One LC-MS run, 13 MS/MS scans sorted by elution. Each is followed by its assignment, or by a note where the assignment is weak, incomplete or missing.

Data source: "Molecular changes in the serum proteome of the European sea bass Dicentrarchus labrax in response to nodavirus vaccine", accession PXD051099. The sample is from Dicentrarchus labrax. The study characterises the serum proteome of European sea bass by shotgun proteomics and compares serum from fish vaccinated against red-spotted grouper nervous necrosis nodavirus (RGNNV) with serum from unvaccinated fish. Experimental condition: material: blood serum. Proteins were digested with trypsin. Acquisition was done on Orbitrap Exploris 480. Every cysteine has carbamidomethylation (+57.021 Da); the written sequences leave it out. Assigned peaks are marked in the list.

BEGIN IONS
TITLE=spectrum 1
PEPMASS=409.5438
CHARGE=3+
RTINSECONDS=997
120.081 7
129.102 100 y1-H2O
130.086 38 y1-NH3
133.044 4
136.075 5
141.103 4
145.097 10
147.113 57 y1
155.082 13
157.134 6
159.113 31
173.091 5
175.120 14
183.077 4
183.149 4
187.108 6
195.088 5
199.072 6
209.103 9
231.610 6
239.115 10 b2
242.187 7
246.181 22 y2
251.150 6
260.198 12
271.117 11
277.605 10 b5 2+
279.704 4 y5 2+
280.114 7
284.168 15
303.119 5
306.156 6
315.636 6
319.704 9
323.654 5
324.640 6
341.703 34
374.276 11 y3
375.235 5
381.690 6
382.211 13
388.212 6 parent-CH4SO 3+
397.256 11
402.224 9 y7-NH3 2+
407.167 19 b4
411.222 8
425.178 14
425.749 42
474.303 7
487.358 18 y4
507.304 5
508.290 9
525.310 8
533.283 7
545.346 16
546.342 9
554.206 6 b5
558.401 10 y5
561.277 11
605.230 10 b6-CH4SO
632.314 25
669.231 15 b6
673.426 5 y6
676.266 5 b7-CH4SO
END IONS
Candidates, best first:
#1 HTAD[Dehydrated]M[Oxidation]DALKVK: likely
#2 HTADM[Oxidation]D[Dehydrated]ALKVK: long shot
#3 HT[Dehydrated]ADM[Oxidation]DALKVK: long shot
These differ only in where the modification sits.

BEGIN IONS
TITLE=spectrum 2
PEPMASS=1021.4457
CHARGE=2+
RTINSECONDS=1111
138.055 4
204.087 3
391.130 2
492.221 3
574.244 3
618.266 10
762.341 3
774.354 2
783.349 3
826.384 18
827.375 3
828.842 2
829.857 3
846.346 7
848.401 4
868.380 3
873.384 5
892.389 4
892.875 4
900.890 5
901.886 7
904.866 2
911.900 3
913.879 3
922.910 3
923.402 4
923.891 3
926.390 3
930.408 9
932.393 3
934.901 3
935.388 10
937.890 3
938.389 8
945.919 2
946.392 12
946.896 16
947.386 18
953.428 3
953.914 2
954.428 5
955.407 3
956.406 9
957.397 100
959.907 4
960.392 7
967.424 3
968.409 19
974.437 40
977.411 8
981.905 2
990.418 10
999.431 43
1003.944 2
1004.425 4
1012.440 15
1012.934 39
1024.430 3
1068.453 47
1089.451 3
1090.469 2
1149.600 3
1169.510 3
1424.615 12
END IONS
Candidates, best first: unassigned

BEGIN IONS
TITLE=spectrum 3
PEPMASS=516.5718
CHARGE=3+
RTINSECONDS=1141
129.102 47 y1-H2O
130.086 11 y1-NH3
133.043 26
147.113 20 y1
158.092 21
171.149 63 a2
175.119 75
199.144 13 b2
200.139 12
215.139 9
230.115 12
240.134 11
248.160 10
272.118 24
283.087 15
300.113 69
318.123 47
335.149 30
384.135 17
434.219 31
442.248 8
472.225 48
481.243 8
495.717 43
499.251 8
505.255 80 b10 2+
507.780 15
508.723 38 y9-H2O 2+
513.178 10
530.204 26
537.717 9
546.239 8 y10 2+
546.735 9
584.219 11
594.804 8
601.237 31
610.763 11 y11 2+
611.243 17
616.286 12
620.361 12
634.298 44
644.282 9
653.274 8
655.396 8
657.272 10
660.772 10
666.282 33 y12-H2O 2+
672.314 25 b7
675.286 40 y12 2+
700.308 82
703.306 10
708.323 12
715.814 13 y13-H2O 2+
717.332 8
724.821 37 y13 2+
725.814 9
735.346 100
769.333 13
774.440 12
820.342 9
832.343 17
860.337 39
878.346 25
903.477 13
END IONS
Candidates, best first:
#1 VVEEGTGISHPQEK, carrying a calcium ion in place of two protons (+37.947 Da) at an undetermined site: very likely

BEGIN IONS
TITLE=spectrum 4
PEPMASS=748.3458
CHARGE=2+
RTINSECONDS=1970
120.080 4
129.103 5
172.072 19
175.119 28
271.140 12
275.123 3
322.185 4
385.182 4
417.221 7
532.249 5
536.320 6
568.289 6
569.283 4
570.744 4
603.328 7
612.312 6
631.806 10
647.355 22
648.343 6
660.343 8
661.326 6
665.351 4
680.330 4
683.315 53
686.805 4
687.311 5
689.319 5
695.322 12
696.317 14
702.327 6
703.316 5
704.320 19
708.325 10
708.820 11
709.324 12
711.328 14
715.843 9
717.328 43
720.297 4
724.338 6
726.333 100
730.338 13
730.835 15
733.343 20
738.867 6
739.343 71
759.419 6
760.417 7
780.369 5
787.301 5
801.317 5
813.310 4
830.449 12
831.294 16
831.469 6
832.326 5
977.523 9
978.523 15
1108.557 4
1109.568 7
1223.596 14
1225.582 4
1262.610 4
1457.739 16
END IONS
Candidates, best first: no confident match

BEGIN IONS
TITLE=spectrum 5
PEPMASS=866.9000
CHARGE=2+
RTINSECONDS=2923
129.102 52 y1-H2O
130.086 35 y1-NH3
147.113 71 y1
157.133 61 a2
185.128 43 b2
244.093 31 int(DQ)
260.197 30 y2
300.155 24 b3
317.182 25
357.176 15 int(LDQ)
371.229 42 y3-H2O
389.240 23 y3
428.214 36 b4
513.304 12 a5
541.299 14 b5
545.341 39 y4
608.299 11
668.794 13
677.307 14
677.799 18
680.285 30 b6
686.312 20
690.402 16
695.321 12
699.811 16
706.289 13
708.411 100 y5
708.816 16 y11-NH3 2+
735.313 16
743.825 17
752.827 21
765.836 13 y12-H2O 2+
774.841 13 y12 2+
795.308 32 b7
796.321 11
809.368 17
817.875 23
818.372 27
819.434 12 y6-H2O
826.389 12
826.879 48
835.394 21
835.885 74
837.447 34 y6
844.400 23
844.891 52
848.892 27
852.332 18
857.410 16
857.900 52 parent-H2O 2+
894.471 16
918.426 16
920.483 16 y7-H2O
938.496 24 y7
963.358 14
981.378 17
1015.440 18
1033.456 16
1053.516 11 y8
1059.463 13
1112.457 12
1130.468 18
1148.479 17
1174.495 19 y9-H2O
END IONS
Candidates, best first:
#1 ALDQLDDTEYRELK with an aluminium ion in place of three protons (+23.958 Da); the site is not settled: very likely

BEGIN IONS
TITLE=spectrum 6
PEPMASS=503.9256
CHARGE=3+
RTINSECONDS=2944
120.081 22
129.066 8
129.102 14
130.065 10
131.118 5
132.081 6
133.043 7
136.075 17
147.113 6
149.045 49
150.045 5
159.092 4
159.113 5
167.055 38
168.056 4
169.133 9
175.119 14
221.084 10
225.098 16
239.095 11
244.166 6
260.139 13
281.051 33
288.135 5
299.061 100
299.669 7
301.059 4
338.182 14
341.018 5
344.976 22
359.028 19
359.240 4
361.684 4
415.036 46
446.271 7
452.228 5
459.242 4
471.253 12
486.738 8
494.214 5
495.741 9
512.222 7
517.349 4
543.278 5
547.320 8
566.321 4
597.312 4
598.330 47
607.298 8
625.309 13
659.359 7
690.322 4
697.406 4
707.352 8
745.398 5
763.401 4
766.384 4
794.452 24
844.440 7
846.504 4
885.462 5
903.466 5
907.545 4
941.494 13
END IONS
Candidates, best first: no reliable match

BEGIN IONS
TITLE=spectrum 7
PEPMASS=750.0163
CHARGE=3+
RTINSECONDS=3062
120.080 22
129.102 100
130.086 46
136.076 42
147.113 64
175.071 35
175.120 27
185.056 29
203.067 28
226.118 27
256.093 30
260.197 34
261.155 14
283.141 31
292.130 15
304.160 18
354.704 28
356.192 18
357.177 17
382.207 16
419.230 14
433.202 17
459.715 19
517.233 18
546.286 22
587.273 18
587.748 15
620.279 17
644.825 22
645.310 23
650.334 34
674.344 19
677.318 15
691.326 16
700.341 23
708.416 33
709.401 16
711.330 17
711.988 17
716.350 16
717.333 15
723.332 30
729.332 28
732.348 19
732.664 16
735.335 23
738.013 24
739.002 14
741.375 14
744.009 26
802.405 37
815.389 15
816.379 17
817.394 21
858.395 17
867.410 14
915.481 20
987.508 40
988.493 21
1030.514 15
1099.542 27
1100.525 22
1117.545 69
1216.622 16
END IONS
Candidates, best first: unidentified

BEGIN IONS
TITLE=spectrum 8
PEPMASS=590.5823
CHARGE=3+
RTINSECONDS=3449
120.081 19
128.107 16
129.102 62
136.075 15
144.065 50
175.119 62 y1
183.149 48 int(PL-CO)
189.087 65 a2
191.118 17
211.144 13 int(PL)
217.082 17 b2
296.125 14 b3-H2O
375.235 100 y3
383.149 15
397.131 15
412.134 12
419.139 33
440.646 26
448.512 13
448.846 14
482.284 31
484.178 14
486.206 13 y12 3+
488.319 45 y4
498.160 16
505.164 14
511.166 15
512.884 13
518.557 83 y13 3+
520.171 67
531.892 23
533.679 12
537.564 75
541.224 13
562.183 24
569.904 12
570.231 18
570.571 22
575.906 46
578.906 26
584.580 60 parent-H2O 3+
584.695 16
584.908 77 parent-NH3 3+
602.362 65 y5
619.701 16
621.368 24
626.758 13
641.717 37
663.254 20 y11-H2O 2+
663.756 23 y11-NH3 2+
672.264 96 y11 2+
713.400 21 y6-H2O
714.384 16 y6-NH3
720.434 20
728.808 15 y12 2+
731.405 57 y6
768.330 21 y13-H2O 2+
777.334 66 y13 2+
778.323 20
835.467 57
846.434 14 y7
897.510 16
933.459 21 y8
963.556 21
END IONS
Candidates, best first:
#1 DTPLPCDSDENISIR, carrying a calcium ion in place of two protons (+37.947 Da) at an undetermined site: very likely

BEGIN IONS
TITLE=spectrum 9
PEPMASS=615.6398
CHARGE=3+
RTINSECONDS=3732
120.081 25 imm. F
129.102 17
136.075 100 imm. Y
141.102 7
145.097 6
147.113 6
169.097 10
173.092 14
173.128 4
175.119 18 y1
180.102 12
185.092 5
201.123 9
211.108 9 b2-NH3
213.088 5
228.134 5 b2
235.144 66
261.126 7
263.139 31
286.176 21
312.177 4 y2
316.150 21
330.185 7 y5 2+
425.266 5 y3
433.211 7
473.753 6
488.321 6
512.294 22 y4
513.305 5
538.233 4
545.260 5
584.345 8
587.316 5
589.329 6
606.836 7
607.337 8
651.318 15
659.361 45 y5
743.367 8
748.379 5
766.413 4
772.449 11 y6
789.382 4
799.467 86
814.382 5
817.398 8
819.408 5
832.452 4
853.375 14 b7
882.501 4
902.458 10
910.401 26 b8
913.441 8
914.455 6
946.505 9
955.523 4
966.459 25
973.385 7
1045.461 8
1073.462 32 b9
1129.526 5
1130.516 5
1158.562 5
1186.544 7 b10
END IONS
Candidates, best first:
#1 INQ[Ammonia-loss]DRQDGYIFSLHR: long shot
#2 INQDRQ[Ammonia-loss]DGYIFSLHR: long shot
#3 IN[Ammonia-loss]QDRQDGYIFSLHR: long shot
These differ only in where the modification sits.

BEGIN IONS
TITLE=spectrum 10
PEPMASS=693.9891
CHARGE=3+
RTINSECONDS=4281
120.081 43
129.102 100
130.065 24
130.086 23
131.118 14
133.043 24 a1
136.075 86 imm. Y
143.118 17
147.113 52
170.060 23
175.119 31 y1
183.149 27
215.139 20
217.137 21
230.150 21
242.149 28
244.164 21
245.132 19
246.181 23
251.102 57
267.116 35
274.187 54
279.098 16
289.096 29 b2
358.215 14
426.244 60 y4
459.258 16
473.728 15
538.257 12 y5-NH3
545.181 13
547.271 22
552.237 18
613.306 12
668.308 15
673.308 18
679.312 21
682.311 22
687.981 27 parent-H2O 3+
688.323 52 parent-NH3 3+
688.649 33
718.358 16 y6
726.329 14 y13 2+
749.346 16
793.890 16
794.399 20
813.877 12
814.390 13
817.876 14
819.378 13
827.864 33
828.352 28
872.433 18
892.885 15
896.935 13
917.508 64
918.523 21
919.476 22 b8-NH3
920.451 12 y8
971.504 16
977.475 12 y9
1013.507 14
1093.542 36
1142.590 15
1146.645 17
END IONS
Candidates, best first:
#1 CQLNLPPIEGTTYEPPGR plus a potassium ion in place of a proton (+37.956 Da), site not determined: toss-up

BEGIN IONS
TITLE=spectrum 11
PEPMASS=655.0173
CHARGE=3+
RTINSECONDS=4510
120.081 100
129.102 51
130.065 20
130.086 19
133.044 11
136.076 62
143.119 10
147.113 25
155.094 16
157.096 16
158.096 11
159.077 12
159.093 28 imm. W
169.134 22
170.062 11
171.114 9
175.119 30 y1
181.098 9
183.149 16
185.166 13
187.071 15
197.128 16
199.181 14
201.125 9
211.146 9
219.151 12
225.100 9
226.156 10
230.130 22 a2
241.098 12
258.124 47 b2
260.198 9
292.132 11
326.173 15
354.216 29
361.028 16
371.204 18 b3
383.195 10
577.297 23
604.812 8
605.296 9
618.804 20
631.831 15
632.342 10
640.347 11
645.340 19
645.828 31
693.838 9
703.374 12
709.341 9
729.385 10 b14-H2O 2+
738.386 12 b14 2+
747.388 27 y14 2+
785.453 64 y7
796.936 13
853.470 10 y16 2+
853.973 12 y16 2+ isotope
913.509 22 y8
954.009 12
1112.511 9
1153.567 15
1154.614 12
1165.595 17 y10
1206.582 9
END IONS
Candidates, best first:
#1 WALVAGSLN[Deamidated]HQPSIEALR: very likely
Modified residues: deamidation on N9
Calculated monoisotopic mass: 1962.0323 Da
Mass error: -1.1 ppm
Bonds covered: 8 of 17

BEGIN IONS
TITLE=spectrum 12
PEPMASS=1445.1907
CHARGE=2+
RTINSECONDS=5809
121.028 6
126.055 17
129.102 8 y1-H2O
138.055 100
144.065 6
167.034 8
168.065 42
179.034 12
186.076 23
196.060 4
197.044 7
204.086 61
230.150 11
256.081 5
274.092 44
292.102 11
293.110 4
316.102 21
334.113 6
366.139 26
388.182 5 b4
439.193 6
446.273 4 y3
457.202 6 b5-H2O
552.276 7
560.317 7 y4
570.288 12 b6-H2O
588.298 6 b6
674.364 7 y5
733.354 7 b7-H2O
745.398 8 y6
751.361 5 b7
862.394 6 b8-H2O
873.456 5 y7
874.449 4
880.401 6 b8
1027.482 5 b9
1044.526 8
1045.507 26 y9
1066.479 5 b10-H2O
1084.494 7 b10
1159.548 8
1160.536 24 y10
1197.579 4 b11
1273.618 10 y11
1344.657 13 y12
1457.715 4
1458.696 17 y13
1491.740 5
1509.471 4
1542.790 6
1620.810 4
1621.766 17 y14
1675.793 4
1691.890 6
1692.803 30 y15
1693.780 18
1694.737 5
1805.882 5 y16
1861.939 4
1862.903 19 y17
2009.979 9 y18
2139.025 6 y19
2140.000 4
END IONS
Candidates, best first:
#1 ATQSSLYEFGIAYNAIDGN[Deamidated]QANNWIK: very likely
Modified residues: deamidation on N19
Calculated monoisotopic mass: 2888.3617 Da
Mass error: +1.8 ppm
Bonds covered: 18 of 25

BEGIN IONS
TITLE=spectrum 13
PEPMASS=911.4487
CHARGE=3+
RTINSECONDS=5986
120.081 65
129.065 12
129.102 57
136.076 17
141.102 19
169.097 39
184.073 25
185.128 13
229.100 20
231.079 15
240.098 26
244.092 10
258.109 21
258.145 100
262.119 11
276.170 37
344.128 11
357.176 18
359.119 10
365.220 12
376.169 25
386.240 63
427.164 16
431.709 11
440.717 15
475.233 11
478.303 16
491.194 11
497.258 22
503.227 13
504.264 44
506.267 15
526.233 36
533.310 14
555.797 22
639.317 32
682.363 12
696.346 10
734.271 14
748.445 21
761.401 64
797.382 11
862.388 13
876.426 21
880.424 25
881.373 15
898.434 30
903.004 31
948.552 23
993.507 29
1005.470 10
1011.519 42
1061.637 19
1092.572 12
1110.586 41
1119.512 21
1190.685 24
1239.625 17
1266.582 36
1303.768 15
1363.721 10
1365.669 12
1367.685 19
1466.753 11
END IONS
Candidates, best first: no reliable match